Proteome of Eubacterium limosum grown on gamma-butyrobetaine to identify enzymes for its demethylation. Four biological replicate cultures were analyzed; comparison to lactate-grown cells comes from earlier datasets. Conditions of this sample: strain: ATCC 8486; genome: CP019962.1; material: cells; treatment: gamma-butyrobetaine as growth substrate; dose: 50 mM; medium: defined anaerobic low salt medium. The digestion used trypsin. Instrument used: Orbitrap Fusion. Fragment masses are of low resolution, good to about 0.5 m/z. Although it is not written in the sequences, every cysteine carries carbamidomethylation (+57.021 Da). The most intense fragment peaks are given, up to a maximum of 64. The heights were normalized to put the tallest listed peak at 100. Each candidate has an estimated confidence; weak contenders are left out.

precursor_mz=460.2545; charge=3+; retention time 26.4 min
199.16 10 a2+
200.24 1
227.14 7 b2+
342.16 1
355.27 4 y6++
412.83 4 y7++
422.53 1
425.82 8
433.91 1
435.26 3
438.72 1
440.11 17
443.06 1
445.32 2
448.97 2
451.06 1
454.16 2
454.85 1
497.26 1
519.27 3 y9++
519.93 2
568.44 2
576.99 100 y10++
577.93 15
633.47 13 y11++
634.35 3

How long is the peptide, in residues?
It contains 12 residues.

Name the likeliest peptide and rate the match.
{"LLDNVDVINHAR": "99%"}

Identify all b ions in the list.
b2.

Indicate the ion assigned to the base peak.
At m/z 576.99: y10++, corresponding to the last 10 residues (DNVDVINHAR), charge 2+.